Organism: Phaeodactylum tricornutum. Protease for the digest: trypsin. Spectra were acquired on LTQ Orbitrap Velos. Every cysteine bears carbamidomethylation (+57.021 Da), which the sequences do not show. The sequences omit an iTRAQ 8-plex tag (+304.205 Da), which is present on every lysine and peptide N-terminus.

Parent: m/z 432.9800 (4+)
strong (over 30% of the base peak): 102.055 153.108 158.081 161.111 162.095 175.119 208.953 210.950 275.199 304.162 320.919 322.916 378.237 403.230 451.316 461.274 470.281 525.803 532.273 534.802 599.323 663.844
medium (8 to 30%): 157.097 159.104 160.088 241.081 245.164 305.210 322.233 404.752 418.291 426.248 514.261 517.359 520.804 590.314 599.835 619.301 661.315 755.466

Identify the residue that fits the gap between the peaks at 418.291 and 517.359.
Delta = 99.068; match: valine (V) (residue mass 99.068).

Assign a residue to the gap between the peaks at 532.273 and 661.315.
Gap 129.042: glutamate (E), residue mass 129.043.

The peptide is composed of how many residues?
Residue count: 12.

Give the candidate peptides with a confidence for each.
LVHTPSEEEVER (confidence 99%)

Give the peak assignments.
403.230  y3
534.802  b7++
102.055  imm. E
304.162  y2
599.323  b8++
532.273  y4
525.803  b7-H2O++
470.281  b6++
461.274  b6-H2O++
378.237  b4++
175.119  y1
663.844  b9++
661.315  y5
590.314  b8-H2O++
305.210  cleaved tag
755.466  b4
418.291  b1
514.261  y4-H2O
517.359  b2

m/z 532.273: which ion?
The signal at m/z 532.273 corresponds to y4, namely the last 4 residues (EVER), charge 1+.

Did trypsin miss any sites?
Missed cleavages: none.